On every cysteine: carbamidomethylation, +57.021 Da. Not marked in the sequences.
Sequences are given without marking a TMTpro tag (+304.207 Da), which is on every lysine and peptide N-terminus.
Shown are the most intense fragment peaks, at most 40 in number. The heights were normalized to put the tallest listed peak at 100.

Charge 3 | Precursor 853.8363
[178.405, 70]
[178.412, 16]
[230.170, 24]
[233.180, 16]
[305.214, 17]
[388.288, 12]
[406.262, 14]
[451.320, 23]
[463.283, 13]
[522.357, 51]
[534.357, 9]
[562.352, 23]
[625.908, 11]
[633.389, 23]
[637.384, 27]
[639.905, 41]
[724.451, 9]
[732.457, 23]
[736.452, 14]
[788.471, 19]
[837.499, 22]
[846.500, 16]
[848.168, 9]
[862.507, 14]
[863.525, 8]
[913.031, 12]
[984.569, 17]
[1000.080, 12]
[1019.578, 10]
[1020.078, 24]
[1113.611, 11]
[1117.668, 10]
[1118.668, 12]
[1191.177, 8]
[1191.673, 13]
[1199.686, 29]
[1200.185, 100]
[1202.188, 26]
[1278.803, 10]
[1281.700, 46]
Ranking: {"TGVAVNKPAEFTVDAK": 0.99}
PTMs: only the fixed ones | Molecular formula: C97[13C]21H194N22[15N]6O33 | Monoisotopic mass: 2558.4890 Da | Precursor error: -0.7 ppm | Bond coverage: 14 of 15 | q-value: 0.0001 | Species: Homo sapiens | Stretches of unproven order: P8-A9
Assigned peaks: y2 at 522.357 | y9 at 1281.700 | b7++ at 639.905 | y3 at 637.384 | b14++ 13C at 1020.078 | y1 at 451.320 | b5 at 732.457 | b4 at 633.389 | b3 at 562.352 | y5 at 837.499 | b10++ at 788.471 | cleaved tag at 305.214 | y6 at 984.569 | b6 at 846.500 | y4 at 736.452 | b1 at 406.262 | b2 at 463.283 | y7 at 1113.611 | b14++ at 1019.578 | b7 at 1278.803 | a3 at 534.357 | parent-NH3+++ at 848.168

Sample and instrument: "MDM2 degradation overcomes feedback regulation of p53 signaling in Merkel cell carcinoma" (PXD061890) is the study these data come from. Origin (species): Homo sapiens. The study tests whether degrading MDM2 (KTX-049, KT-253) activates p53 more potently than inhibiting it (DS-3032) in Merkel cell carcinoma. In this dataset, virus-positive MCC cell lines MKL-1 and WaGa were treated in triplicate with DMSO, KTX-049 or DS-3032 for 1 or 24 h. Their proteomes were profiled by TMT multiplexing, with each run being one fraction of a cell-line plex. Proteolytic enzyme: trypsin. Measured on Orbitrap Fusion Lumos (HCD).